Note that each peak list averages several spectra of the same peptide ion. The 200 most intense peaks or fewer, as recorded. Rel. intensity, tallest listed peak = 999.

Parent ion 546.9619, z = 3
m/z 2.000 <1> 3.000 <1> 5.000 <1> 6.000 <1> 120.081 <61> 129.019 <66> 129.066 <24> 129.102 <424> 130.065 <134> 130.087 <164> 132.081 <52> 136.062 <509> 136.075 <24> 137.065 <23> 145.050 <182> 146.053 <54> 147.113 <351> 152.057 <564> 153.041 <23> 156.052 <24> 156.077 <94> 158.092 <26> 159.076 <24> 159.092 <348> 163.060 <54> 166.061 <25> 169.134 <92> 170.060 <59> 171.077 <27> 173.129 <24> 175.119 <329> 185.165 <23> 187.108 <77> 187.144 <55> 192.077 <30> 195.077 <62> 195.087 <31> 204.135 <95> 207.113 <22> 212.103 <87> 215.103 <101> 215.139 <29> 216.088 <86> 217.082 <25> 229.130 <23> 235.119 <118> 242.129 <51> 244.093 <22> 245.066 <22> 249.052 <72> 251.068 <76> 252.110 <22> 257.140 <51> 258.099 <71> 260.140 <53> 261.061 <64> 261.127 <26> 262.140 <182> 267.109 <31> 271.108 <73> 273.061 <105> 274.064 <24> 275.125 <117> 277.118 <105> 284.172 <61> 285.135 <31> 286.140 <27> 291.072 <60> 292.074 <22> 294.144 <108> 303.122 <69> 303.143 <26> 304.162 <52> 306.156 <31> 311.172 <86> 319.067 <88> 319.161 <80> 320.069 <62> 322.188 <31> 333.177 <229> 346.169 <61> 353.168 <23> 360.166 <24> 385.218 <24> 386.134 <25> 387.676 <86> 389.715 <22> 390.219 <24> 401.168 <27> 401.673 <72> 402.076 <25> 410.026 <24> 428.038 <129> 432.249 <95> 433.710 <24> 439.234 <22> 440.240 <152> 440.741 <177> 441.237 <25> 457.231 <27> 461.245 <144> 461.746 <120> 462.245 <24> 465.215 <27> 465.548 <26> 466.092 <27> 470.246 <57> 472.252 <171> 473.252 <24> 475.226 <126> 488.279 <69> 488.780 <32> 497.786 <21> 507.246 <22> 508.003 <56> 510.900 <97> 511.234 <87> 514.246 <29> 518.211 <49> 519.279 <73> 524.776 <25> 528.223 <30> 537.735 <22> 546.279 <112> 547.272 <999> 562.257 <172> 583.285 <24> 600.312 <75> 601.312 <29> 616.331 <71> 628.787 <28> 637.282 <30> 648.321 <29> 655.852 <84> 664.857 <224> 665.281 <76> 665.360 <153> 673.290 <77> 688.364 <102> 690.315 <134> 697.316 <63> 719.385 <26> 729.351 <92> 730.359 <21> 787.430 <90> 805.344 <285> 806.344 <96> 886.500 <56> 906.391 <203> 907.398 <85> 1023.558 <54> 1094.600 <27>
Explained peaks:
y1 147.113
y2 284.172
y3 385.218
y6 688.364
y7 787.430
y8 886.500
y9 1023.558
y10 1094.600
y12 2+ 664.857
b2 212.103
b3 311.172
y1-H2O 129.102
y1-NH3 130.087
y12-H2O 2+ 655.852
b2-NH3 195.077
b3-NH3 294.144
y12 2+ iso1 665.360
Proposed sequence: NPVPHAHVVTTTTHK (confident)
Molecular formula: C72H115N23O21
Matched intensity: 17%
Cleavages seen: 10 of 14
Protein match: Serine hydroxymethyltransferase (glyA, P0A825)
Species: Escherichia coli
Order taken from the database: N1-P2, P4-H5

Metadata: The specimen is from Escherichia coli. Fragment ions were generated by HCD.